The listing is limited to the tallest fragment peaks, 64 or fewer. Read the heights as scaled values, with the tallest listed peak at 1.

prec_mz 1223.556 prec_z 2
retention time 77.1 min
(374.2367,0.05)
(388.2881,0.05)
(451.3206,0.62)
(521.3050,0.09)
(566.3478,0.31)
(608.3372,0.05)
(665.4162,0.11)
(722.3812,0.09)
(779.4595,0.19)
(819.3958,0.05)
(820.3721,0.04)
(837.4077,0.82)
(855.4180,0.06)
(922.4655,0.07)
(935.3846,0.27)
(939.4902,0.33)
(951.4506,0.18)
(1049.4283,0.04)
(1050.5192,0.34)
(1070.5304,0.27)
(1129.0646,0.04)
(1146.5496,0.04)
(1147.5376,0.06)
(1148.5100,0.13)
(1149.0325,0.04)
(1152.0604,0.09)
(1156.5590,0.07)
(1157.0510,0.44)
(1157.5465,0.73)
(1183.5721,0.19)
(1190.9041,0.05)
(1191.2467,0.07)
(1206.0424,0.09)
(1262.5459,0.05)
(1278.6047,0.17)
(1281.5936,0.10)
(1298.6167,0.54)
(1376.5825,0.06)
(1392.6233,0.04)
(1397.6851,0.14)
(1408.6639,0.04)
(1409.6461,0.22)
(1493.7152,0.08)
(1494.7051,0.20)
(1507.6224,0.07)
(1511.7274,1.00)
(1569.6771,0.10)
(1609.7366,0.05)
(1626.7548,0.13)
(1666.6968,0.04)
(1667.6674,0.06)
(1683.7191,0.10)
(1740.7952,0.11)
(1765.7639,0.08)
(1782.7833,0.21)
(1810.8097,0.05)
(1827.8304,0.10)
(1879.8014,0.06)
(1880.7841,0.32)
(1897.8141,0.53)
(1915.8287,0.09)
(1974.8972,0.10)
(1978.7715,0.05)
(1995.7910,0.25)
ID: [+304.2071]-S[+79.9663]FSNDNVNNMC[+57.0215]NVDK[+304.2071] [99%]
Formula: C85[13C]14H159N24[15N]4O37PS2
Calculated monoisotopic mass: 2445.0951 Da
Intensity explained: 74%
Bonds covered: 14 of 14
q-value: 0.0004
Protein match: Uncharacterized protein (PF3D7_0108300, Q8I259)
Protein positions: 1006-1020
Observed mass: 2445.097 Da
Residues whose order the peaks leave open: none
Explained peaks:
y10	1511.7274
b5-98	837.4077
y1	451.3206
y8	1298.6167
b14-98	1897.8141
b7-98	1050.5192
y5	939.4902
y2	566.3478
b5	935.3846
y6	1070.5304
b14	1995.7910
b10-98	1409.6461
b13-98	1782.7833
y10-17	1494.7051
y4	779.4595
b6-98	951.4506
b9-98	1278.6047
y9	1397.6851
y11	1626.7548
y12	1740.7952
y3	665.4162
y14	1974.8972
y13	1827.8304
b11-98	1569.6771
y8-17	1281.5936
b12-98	1683.7191
b4-98	722.3812
b2-98	521.3050
y10-18	1493.7152
y5-17	922.4655
b10	1507.6224
b11	1667.6674
b9	1376.5825
b3-98	608.3372
b8	1262.5459
y11-17	1609.7366
b14-17	1978.7715
y13-17	1810.8097
b6	1049.4283

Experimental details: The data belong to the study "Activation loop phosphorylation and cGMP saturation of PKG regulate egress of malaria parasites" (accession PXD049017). The biological source of the sample is Plasmodium falciparum 3D7. Conditions of this sample: strain: 3D7; material: schizonts; treatment: compound 2 for 2 h then washout for 15 min; extract: phosphopeptides (SMOAC TiO2 and Fe-NTA), high pH reversed-phase fraction; tmt mix: PKG-GFP control, pkg T695A and pkg T695E lines (rapamycin treated), 3 biological x 2 technical replicates; fraction: 4. Cleavage enzyme: trypsin. The peptide ions were fragmented by CID; the mass spectrometer was Orbitrap Eclipse.